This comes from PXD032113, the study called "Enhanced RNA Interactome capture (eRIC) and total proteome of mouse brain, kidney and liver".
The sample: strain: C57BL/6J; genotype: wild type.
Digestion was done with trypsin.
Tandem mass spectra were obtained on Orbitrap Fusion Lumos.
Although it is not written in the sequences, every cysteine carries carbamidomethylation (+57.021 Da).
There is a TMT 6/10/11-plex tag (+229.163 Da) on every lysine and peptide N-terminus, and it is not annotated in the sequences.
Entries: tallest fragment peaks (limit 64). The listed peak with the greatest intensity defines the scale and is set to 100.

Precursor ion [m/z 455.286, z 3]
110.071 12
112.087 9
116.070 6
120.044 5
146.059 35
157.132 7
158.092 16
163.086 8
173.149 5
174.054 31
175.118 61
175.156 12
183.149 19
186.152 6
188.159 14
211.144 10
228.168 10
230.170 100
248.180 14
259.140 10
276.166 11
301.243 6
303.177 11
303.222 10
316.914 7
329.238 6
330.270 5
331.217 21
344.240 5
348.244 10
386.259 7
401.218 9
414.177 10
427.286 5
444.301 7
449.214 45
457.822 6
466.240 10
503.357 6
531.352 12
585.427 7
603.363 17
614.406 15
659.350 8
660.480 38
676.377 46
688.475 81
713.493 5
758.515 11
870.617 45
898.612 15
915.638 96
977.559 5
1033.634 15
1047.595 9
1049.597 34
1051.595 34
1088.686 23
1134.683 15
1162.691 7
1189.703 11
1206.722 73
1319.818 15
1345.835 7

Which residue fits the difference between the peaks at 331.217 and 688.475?
The step is 357.258; lysine (K) with a TMT 6/10/11-plex tag has residue mass 357.258 and matches it.

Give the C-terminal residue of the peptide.
The residue is arginine (R).

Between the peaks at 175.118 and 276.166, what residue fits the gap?
The interval measures 101.048 and matches threonine (T), residue mass 101.048.

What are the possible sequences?
#1 TKPIW[Trp->Kynurenin]TR	very likely

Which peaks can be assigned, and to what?
112.087 imm. R-17; 158.092 y1-17; 175.118 y1; 230.170 intact tag; 259.140 y2-17; 276.166 y2; 303.222 a1; 331.217 b1; 401.218 int. PIW[Trp->Kynurenin]; 449.214 y3-17; 466.240 y3; 659.350 y5-17; 660.480 a2; 676.377 y5; 688.475 b2; 870.617 a4; 898.612 b4; 1033.634 y6; 1088.686 b5

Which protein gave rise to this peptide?
Heat shock protein HSP 90-alpha (Hsp90aa1, P07901), residues 294 to 300; it is shared, with other genes numbering 1.

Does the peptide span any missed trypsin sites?
Zero missed sites.

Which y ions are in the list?
y1, y2, y3, y5 and y6.